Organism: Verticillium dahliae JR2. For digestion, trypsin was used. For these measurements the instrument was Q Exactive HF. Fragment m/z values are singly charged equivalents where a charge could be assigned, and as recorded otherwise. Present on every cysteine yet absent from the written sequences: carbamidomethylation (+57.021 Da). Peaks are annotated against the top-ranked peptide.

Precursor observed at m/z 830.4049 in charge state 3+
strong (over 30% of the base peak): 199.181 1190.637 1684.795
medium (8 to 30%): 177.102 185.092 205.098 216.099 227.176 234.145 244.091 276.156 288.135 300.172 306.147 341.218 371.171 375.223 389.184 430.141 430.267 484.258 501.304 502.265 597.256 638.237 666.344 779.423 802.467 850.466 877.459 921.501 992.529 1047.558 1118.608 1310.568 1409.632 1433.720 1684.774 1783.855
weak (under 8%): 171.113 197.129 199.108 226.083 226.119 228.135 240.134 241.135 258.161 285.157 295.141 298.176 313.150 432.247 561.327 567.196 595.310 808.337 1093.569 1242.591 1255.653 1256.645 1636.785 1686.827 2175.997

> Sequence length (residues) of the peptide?
23 residues in total.

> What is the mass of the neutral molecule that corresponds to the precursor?
2488.193 Da, from (m/z − 1.00728) × 3.

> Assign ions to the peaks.
y2 +EK 276.156
y3 +V 375.223
y5 +SV 561.327
y8 +STQ 877.459
y10 +GI 1047.558
y11 +A 1118.608
y12 +H 1255.653
y16 1684.795
y17 +V 1783.855
b2 +GF 205.098
b3 +T 306.147
b3-H2O 288.135
b4-H2O 389.184
b5-H2O 502.265
a2 177.102
internal PGCD 430.141
internal PGCDH 567.196
internal PGCDHA 638.237

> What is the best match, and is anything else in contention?
- GFTTLWVPGCDHAGISTQSVVEK | 99%

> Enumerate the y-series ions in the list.
y2, y3, y5, y8, y10, y11, y12, y16 and y17.

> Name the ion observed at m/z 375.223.
The ion y3 accounts for m/z 375.223: the last 3 residues (VEK), charge 1+.

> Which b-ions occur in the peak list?
b2 and b3.

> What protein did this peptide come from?
Valine--tRNA ligase, mitochondrial (VDGE_02335, A0A444RLI5), residues 150 to 172; it is shared, with other genes numbering 1.